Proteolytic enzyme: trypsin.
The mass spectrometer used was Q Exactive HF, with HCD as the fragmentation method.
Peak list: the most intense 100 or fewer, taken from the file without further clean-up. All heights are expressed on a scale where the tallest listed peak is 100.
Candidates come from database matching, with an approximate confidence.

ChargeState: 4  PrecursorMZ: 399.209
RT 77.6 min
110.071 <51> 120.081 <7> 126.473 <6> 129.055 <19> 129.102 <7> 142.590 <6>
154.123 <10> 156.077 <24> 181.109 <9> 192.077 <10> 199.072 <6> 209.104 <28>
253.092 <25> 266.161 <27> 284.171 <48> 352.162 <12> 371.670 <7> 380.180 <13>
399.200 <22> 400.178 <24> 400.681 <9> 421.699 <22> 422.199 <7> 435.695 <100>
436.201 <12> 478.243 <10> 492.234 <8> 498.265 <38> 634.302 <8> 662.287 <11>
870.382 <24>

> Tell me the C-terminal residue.
Lysine, K.

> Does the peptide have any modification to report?
No.

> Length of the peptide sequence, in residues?
It has 13 residues.

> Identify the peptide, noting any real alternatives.
AHDDRFQIIVDHK
Conf.: 0.99

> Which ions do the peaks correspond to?
Imm-H	110.071
Imm-F	120.081
y1-H2O	129.102
y2(2+)	142.590
a2	181.109
b2	209.104
internal-HD	253.092
y2-H2O	266.161
y2	284.171
internal-VDH	352.162
b6(2+)	371.670
b7(2+)	435.695
b8(2+)	492.234
y4	498.265
b7	870.382